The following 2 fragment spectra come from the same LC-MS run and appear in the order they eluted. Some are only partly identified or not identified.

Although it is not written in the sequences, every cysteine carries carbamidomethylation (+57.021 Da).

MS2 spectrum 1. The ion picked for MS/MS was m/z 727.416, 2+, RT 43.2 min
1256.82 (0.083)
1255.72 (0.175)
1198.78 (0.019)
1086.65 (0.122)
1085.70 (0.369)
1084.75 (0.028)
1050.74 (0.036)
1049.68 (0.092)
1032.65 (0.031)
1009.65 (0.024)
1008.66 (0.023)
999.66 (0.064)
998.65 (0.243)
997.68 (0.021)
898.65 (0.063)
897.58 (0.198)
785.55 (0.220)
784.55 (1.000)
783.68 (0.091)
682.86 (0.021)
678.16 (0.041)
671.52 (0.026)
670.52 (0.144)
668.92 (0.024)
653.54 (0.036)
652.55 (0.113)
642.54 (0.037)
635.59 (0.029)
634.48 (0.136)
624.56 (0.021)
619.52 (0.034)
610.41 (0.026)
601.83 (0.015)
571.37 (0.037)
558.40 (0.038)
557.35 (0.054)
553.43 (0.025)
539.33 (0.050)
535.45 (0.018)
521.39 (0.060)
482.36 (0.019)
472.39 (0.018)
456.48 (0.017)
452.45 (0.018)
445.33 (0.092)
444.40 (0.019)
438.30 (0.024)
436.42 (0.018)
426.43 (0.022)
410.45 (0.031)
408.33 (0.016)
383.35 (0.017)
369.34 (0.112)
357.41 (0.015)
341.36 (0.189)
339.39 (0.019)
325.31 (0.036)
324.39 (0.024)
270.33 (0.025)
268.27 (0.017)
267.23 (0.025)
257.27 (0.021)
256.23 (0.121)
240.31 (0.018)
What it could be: {"RLSVTLNNAGRPR": "uncertain, 40%"}
Assigned peaks: y8 = 897.58, y9 = 998.65, b2 = 270.33, b5 = 557.35, b4-H2O = 438.30, b6-H2O = 652.55, b10-H2O = 1008.66, b10-NH3 = 1009.65, a6 = 642.54, b6 or y6 = 670.52, y7 or b7 = 784.55, y9 M+1 = 999.66

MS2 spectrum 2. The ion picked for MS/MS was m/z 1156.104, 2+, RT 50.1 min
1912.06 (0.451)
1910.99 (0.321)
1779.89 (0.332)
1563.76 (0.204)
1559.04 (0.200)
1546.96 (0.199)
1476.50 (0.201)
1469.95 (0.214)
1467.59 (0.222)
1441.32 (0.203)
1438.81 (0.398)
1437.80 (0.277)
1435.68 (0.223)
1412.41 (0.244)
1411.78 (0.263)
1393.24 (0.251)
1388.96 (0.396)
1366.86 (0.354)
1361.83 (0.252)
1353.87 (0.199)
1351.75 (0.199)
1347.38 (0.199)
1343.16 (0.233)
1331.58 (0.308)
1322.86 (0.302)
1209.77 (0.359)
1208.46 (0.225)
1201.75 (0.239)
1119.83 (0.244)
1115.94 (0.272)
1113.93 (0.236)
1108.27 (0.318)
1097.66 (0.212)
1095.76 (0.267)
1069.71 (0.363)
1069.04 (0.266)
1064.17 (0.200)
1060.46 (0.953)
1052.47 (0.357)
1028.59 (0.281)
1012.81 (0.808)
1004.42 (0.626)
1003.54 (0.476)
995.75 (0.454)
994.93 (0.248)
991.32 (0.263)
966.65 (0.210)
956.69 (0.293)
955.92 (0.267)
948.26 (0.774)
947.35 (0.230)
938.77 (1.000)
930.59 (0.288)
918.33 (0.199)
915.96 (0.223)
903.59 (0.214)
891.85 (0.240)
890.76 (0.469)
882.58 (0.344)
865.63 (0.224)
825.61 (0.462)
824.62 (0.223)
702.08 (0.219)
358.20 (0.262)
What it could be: no peptide assigned

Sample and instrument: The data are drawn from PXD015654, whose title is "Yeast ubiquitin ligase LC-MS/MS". The sample under study is from Saccharomyces cerevisiae. SILAC light/heavy Lys/Arg cultures mixed 1:1, glass-bead lysis under denaturing conditions, Ni-NTA enrichment of ubiquitin conjugates, 10% SDS-PAGE gel slices, in-gel trypsin digestion; LC-MS/MS on LTQ Orbitrap Velos. The sample: material: cells; medium: synthetic complete medium (SILAC light/heavy); time: early logarithmic phase. Proteins were digested with trypsin. Acquisition details: instrument LTQ Orbitrap Velos, fragmentation CID. MS2 resolution: low (0.5 m/z tolerance).